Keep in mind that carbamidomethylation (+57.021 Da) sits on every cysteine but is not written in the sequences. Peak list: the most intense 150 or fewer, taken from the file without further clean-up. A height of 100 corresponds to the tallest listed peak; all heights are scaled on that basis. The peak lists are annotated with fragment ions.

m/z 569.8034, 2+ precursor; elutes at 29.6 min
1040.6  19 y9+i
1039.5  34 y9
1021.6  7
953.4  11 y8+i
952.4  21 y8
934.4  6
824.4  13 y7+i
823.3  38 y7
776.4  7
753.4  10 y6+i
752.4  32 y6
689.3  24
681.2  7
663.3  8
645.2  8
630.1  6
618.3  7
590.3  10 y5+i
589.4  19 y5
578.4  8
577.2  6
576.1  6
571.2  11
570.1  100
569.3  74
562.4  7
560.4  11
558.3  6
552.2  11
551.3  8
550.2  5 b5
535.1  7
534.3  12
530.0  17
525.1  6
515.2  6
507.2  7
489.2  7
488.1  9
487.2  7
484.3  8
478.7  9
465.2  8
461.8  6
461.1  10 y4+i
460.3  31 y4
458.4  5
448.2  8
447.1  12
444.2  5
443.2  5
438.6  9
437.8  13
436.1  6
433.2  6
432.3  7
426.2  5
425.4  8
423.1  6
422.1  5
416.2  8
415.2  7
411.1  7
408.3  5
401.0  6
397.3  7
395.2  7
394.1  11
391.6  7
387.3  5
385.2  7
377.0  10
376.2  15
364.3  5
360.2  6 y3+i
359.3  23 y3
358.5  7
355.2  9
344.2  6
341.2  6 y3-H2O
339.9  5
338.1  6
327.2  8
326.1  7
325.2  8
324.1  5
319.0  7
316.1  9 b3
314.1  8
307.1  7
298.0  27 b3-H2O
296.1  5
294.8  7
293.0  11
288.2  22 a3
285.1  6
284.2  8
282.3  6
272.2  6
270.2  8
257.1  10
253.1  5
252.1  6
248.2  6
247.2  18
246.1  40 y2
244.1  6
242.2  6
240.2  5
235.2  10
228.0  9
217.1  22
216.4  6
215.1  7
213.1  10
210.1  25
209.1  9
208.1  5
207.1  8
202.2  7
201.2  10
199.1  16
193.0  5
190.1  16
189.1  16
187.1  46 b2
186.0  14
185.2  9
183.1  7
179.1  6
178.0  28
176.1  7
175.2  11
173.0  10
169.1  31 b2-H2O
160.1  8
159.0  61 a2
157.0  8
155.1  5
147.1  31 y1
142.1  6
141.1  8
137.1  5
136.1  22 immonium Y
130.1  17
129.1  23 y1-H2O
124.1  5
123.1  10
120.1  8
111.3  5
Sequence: VSEAYETLVK (confidence 99%)
Formula: C51H83N11O18
Protein's organism: Rattus norvegicus
Observed mass: 1137.592 Da
Residues whose order the peaks leave open: none

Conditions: Sample species: Rattus norvegicus. The sample: strain: Sprague-Dawley; material: brain lysate pull-down; extract: streptavidin pull-down, in-gel tryptic digest. The peptides result from digestion with trypsin. The peptide ions were fragmented by HCD; the mass spectrometer was Orbitrap Fusion Lumos. Fragment masses are of low resolution, good to about 0.5 m/z.